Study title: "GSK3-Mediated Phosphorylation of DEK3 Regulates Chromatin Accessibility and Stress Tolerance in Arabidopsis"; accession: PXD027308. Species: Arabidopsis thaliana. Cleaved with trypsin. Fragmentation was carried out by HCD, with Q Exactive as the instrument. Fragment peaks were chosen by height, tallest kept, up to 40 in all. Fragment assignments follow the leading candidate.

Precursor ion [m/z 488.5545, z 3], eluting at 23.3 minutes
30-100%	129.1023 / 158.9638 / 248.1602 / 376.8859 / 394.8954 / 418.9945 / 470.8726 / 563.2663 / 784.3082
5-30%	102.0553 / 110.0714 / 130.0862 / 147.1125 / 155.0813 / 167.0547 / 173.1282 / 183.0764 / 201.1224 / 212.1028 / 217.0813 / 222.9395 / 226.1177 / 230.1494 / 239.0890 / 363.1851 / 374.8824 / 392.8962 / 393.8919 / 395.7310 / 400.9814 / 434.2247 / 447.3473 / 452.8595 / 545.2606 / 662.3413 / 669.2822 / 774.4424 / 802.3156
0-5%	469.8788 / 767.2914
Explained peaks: a1 = 102.06, y1-18 = 129.10, y1-17 = 130.09, y1 = 147.11, b2-18 = 183.08, y2-18 = 230.15, y2 = 248.16, y3 = 363.19, y4 = 434.22, y5-18 = 545.26, y5 = 563.27, y6 = 662.34, b6-18 = 669.28, b7-18 = 784.31, b7 = 802.32
Peptide matches:
#1 EANKEDDVEADTK - 99%
PTMs: none; Chemical formula: C58H94N16O28; Error: -0.5 ppm; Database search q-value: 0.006